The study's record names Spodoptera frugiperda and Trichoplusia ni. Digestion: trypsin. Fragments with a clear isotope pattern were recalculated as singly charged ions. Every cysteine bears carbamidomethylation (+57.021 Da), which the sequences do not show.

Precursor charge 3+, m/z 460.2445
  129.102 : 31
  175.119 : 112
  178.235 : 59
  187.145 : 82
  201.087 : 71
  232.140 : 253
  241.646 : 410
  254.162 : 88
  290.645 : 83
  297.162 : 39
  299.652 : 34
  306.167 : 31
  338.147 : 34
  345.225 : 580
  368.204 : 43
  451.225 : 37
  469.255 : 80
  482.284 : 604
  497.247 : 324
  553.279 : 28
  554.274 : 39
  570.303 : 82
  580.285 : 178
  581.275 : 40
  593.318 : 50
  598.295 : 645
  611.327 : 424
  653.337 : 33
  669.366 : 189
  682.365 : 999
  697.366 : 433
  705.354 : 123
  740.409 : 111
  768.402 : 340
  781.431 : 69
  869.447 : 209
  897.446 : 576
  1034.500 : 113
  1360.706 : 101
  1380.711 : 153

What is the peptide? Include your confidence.
RPNETVAEHIGR [99%]

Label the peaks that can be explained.
175.119 = y1 | 201.087 = int(AE) | 232.140 = y2 | 241.646 = y4++ | 254.162 = b2 | 290.645 = b5-H2O++ | 297.162 = y5-H2O++ | 299.652 = b5++ | 306.167 = y5++ | 338.147 = int(AEH) | 345.225 = y3 | 368.204 = b3 | 469.255 = a4 | 482.284 = y4 | 497.247 = b4 | 570.303 = a5 | 580.285 = b5-H2O | 593.318 = y5-H2O | 598.295 = b5 | 611.327 = y5 | 669.366 = a6 | 682.365 = y6 | 697.366 = b6 | 740.409 = a7 | 768.402 = b7 | 781.431 = y7 | 869.447 = a8 | 897.446 = b8 | 1034.500 = b9

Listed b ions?
b2, b3, b4, b5, b6, b7, b8 and b9.

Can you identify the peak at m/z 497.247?
You are looking at b4 at m/z 497.247, which corresponds to the first 4 residues (RPNE), charge 1+.

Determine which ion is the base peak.
m/z 682.365 is assigned as y6, that is, the last 6 residues (AEHIGR), charge 1+.